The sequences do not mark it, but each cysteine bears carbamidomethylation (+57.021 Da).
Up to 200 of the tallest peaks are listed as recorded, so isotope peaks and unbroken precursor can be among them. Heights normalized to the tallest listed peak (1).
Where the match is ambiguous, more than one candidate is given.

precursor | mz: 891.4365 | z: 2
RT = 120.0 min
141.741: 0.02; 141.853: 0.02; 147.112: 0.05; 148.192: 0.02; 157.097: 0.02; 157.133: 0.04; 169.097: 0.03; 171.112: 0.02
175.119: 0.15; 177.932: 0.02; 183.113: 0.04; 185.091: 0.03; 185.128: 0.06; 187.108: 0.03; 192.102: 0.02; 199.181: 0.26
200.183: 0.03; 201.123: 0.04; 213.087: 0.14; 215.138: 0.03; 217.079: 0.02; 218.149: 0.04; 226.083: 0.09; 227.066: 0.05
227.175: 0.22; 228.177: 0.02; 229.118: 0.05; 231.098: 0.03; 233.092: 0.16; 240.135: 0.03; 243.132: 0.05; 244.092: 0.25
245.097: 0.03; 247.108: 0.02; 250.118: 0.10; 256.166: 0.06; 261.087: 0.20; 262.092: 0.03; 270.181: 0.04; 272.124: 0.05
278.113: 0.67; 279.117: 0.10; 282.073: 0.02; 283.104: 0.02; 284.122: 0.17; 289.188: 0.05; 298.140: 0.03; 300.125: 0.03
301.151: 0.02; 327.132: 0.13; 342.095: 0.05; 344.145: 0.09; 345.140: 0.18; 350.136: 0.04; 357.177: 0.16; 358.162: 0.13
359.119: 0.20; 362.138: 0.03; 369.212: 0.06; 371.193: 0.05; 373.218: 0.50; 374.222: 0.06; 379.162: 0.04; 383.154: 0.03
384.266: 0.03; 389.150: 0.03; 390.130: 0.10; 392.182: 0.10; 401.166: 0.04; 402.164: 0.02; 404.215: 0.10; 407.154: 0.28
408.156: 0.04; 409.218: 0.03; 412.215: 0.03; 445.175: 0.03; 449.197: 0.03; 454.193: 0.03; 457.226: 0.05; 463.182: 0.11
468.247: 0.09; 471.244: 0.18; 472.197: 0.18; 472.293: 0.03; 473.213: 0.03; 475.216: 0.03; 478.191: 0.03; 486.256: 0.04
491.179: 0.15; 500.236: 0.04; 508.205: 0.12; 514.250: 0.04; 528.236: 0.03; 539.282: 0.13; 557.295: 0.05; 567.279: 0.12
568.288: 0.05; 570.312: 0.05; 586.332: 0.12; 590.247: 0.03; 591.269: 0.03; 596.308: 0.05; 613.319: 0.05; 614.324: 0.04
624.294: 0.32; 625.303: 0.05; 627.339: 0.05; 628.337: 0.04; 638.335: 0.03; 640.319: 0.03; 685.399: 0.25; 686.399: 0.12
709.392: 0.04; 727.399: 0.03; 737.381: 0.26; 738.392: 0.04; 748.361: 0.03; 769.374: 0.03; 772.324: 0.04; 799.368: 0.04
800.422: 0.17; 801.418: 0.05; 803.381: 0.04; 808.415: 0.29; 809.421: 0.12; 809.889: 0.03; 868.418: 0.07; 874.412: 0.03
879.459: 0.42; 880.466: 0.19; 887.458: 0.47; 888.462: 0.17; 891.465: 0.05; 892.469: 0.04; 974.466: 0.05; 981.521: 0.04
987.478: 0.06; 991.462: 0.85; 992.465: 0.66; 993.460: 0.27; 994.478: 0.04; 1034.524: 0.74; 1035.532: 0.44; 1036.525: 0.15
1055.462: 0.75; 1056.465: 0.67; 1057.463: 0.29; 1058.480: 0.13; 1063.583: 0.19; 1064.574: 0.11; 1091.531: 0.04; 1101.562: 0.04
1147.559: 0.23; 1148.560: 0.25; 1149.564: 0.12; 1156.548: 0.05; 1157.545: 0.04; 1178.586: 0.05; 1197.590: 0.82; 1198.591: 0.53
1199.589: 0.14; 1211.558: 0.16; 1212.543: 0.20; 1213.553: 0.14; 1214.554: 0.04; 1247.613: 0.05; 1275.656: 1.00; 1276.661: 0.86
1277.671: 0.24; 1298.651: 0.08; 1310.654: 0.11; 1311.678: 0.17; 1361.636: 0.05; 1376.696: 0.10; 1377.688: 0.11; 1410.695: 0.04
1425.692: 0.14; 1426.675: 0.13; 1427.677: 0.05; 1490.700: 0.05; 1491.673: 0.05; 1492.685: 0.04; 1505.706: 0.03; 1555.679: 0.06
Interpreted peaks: y1 175.119; y3 373.218; y4 472.293; y5 586.332; y6 685.399; y7 800.422; y8 887.458; y9 1034.524; y10 1197.590; y12 1425.692; b2 229.118; b3 357.177; b4 472.197; b4-H2O 454.193; b5-H2O 567.279; a2 201.123; FSD internal 350.136; DQD internal 359.119; DLY internal 392.182; NVPT internal 412.215; y3 isotope 374.222; y6 isotope 686.399; y8 isotope 888.462; y9 isotope 1035.532; y10 isotope 1198.591; y10 2nd isotope 1199.589
Interpretation: LDQDLYFSDVNVPTR
ID confidence: high
Modifications: none
Chemical formula: C79H120N20O27
Calculated monoisotopic mass: 1780.8632 Da
Error: -2.7 ppm
Matched intensity: 25%
Bonds covered: 12 of 14
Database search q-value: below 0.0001
Protein match: PA14 domain-containing protein (Bd3184, Q6MIH4)
Species: Bdellovibrio bacteriovorus
Residues the ladder does not order: L1-D2, P13-T14

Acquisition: Recorded for this sample: organism: Bdellovibrio bacteriovorus; material: cells; extract: whole cell extract; method: Q Exactive, HCD, 120 min gradient. The sample was digested using trypsin. Precursors were fragmented using HCD.